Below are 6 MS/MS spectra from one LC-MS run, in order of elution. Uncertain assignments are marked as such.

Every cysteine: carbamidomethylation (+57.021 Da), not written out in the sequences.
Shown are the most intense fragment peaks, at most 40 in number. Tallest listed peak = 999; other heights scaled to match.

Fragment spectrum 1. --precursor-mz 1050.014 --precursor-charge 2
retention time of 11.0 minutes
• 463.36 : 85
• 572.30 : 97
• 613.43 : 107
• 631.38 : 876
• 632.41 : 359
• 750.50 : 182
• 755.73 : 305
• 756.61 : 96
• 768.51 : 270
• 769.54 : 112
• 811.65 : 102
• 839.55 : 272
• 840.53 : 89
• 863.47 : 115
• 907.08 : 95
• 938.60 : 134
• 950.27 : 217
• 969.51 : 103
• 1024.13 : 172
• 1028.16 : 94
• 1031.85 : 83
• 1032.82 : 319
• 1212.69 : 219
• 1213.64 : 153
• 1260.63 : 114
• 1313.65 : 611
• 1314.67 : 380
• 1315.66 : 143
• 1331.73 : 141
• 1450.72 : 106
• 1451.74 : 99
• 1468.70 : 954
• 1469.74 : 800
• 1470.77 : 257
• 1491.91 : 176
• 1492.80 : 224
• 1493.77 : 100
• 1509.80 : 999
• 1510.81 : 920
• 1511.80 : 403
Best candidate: VTSSSQPVTCNVAHPATNTK (prob. 90%)
Modified residues: only the fixed ones
Share of listed intensity explained: 80%
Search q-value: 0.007
Termini: one end was not made by the enzyme
Peak identities: y4 = 463.36 | b6-18 = 572.30 | y6-18 = 613.43 | y6 = 631.38 | y6 isotope = 632.41 | y7-18 = 750.50 | y14^2 = 755.73 | y7 or b8-18 = 768.51 | y8 = 839.55 | y8 isotope = 840.53 | y9 = 938.60 | y18^2 = 950.27 | y11 = 1212.69 | y11 isotope = 1213.64 | b12 = 1260.63 | y12 = 1313.65 | y12 isotope = 1314.67 | b13 = 1331.73 | b14-18 = 1450.72 | b14 = 1468.70 | b14 isotope = 1469.74 | y14-18 = 1491.91 | y14-17 = 1492.80 | y14-17 isotope = 1493.77 | y14 = 1509.80 | y14 isotope = 1510.81

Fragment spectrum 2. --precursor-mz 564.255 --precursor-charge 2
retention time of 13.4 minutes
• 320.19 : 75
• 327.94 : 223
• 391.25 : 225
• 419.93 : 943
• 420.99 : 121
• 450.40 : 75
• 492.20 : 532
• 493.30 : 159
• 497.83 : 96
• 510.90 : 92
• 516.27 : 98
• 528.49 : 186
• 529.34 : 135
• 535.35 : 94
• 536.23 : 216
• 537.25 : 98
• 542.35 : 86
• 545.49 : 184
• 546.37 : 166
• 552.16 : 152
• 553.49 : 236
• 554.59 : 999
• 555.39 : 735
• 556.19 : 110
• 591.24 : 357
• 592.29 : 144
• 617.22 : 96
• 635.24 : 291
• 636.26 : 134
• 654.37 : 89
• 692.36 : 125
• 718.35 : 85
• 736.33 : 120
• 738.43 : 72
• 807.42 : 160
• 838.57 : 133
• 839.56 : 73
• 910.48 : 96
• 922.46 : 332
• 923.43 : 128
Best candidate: GFDDTVTSER selected as M+1 (prob. 99%)
Modified residues: none
Share of listed intensity explained: 52%
Peak identities: b3 = 320.19 | y3 = 391.25 | y4 = 492.20 | y4 isotope = 493.30 | y9^2 = 535.35 | b5 = 536.23 | b5 isotope = 537.25 | p-18^2 = 554.59 | y5 = 591.24 | y5 isotope = 592.29 | b6-18 = 617.22 | b6 = 635.24 | b6 isotope = 636.26 | y6 = 692.36 | b7-18 = 718.35 | b7 = 736.33 | y7 = 807.42 | y8 = 922.46 | y8 isotope = 923.43

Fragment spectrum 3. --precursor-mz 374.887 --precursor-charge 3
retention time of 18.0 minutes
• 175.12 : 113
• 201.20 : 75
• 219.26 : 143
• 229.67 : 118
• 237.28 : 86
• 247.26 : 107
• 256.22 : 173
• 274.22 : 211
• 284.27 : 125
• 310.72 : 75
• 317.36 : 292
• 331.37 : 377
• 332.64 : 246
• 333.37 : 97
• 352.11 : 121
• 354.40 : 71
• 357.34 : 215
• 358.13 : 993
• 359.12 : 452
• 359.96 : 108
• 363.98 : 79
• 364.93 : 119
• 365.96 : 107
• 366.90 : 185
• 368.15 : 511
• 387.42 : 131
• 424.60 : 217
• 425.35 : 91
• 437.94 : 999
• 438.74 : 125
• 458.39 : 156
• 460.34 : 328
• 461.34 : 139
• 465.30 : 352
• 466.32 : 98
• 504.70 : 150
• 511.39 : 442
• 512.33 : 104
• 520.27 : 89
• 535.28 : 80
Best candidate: NHAVLEAIVR selected as M+1 (prob. 99%)
Modified residues: none
Share of listed intensity explained: 20%
Peak identities: y1 = 175.12 | y2-18 = 256.22 | y2 = 274.22 | b6^2 = 332.64 | b7^2 = 368.15 | y3 = 387.42 | y4 = 458.39 | y9^2 = 504.70 | b5 = 535.28

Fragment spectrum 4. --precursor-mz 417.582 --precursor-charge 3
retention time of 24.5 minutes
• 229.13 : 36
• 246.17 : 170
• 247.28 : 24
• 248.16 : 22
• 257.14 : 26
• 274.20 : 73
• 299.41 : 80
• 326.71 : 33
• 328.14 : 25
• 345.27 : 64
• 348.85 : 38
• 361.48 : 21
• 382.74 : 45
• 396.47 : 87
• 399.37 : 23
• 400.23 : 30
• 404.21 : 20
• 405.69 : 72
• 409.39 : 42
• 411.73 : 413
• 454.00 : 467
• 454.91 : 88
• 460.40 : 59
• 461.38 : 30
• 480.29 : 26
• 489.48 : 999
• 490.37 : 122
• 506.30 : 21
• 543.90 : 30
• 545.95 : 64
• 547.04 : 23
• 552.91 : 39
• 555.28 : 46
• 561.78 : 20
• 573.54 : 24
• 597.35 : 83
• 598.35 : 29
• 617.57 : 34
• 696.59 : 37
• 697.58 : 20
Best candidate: CLAPIVHVLTK (prob. 99%)
Modified residues: only the fixed ones
Share of listed intensity explained: 77%
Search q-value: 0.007
Termini: one end was not made by the enzyme
Peak identities: a2 = 246.17 | b2 = 274.20 | y5^2 = 299.41 | b3 = 345.27 | y6^2 = 348.85 | b7^2 or y7-18^2 = 396.47 | p-18^3 = 411.73 | y8^2 = 454.00 | y4 = 460.40 | y9^2 = 489.48 | y10^2 = 545.95 | b10^2 = 552.91 | b5 = 555.28 | y5 = 597.35 | y5 isotope = 598.35 | y6 = 696.59 | y6 isotope = 697.58

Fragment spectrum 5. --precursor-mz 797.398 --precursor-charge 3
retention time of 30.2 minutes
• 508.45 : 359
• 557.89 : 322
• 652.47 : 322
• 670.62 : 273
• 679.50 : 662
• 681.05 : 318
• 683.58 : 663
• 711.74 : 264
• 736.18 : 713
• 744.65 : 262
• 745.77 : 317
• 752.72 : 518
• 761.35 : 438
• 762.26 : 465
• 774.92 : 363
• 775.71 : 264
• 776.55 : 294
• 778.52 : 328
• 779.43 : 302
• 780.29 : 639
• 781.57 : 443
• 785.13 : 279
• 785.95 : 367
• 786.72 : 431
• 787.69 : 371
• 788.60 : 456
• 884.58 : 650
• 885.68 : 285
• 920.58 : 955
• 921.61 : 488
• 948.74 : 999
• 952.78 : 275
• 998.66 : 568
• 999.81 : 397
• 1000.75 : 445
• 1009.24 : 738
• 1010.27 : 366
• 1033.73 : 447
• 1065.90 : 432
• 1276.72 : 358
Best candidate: YHSAASAQQAVNELN(deam)GFNILNK (prob. 75%); or YHSAASAQQAVNELNGFN(deam)ILNK (prob. 10%); or anything else (prob. 15%)
These differ only in where the modification sits.
Peak identities (best match): b10^2 = 508.45 | b11^2 = 557.89 | b13^2 = 679.50 | b14^2 = 736.18 | y8 = 920.58 | y8 isotope = 921.61 | b18^2 = 952.78 | b19^2 = 1009.24 | y9 = 1033.73 | b20^2 = 1065.90 | y11 = 1276.72

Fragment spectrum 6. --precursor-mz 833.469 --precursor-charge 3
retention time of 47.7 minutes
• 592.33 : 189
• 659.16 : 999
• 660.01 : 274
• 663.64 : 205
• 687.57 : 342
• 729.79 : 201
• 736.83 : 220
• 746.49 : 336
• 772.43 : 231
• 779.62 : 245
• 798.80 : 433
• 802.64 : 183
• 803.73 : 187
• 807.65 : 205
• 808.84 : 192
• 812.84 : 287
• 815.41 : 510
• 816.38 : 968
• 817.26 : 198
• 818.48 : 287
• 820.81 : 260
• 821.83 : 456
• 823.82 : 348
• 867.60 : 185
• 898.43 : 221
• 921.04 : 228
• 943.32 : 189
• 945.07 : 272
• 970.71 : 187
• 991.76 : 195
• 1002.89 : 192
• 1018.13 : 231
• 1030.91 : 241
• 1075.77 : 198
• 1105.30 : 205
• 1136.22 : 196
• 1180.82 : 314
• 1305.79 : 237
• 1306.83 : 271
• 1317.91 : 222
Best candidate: no peptide assigned

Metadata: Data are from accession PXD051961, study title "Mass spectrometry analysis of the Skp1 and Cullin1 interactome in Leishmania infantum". organism=Leishmania infantum. Affinity purification–mass spectrometry was used to define the interactomes of the Cullin-1-RING ligase components SKP1 and CUL1 in Leishmania infantum promastigotes. Lines expressing endogenously tagged 3xmyc-mCherry::SKP1 or 3xmyc-mCherry::CUL1 (three replicates each) were immunoprecipitated with anti-myc beads and compared to the untagged parental Cas9 T7 line (two replicates) as a negative control. Experimental condition: material: promastigote cells; genotype: parental Cas9 T7 (untagged control); treatment: anti-myc pull-down, no bait (control); extract: anti-myc immunoprecipitate, on-bead tryptic digest. The proteins were cleaved with trypsin. Fragmentation was carried out by CID, with LTQ Orbitrap Velos as the instrument. Fragments were measured at unit resolution, so match them within 0.5 m/z.